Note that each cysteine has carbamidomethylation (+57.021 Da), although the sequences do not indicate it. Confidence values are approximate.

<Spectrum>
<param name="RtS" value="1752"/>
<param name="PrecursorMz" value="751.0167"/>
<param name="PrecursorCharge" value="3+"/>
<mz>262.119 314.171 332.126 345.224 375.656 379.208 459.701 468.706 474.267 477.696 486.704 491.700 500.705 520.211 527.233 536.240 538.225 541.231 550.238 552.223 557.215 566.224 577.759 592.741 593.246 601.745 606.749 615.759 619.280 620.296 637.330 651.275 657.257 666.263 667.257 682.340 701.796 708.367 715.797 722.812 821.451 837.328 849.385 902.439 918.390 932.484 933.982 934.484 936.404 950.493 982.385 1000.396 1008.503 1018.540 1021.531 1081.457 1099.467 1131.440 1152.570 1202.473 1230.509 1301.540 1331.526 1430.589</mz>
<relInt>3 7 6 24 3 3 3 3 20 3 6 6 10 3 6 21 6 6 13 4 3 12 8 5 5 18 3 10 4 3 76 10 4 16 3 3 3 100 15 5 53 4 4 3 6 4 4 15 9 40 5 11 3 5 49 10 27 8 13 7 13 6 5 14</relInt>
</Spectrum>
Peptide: VPDSHTPDSYMAELAYEGLR, probability 0.99
Theoretical neutral mass: 2250.0263 Da
Error: +0.9 ppm
Explained intensity: 70%
Neutral mass: 2250.028 Da
Order taken from the database: V1-S9, G18-R20
Peak assignments:
- 708.367: y6
- 637.330: y5
- 821.451: y7
- 1021.531: y9
- 950.493: y8
- 1099.467: b10
- 345.224: y3
- 474.267: y4
- 715.797: b13^2
- 1430.589: b13
- 1152.570: y10
- 1230.509: b11
- 550.238: b10^2
- 615.759: b11^2
- 1081.457: b10-H2O
- 651.275: b12^2
- 936.404: b9
- 314.171: int. AEL
- 1301.540: b12
- 541.231: b10-H2O^2
- 332.126: int. MAE
- 538.225: int. PDSHT
- 918.390: b9-H2O
- 932.484: y8-H2O
- 619.280: b6-H2O
- 459.701: b9-H2O^2
- 468.706: b9^2
- 606.749: b11-H2O^2

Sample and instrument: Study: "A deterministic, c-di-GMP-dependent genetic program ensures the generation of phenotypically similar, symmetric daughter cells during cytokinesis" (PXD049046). Sample origin: Myxococcus xanthus. Conditions of this sample: material: cells; treatment: biotin 100 µM and cephalexin 35 µg/ml; time: 4 h; medium: 1% CTT liquid medium; extract: streptavidin enrichment of biotinylated proteins, on-bead tryptic digest. Digestion protease: trypsin. Mass spectrometer Orbitrap Exploris 480, fragmentation HCD.